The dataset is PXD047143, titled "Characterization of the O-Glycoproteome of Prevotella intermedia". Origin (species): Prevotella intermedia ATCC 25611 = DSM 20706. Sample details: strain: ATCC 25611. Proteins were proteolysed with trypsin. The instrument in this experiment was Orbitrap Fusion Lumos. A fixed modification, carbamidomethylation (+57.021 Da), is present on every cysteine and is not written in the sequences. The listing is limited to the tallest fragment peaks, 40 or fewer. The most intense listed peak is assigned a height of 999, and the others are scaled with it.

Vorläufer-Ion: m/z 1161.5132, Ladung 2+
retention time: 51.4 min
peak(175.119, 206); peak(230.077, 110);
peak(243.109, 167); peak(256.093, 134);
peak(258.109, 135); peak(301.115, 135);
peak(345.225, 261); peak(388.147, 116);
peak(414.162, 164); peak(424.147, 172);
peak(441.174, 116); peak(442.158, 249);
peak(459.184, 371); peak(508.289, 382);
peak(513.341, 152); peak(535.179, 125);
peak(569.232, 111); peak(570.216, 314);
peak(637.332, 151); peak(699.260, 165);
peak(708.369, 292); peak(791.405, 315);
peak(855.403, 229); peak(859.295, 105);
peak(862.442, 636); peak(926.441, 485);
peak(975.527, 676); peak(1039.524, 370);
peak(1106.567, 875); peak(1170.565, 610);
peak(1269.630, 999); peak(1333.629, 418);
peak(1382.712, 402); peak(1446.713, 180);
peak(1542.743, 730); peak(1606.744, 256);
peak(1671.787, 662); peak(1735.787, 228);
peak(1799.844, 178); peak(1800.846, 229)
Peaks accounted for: 175.119: y1, 345.225: y3, 508.289: y4, 637.332: y5, 708.369: y6, 855.403: y7, 926.441: y8, 1039.524: y9, 1170.565: y10, 1333.629: y11, 1446.713: y12, 1606.744: y13, 1735.787: y14, 388.147: b4, 459.184: b5, 791.405: y7-64, 862.442: y8-64, 975.527: y9-64, 1106.567: y10-64, 1269.630: y11-64, 1382.712: y12-64, 1542.743: y13-64, 1671.787: y14-64, 1799.844: y15-64, 256.093: b3-18, 441.174: b5-18, 442.158: b5-17, 569.232: b6-18, 570.216: b6-17, 699.260: b7-17, 859.295: b8-17, 230.077: internal-DN, 258.109: internal-QE, 301.115: internal-DNA, 1800.846: y15-64+i
First choice: GTDNAQECLYMLAM[+15.9949]AEYGLR
Probability: 99%
Formula: C97H152N26O34S3; Calculated monoisotopic mass: 2321.0126 Da; Share of listed intensity explained: 94%; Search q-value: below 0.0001; Precursor neutral mass: 2321.012 Da; Order taken from the database: G1-N4, G18-L19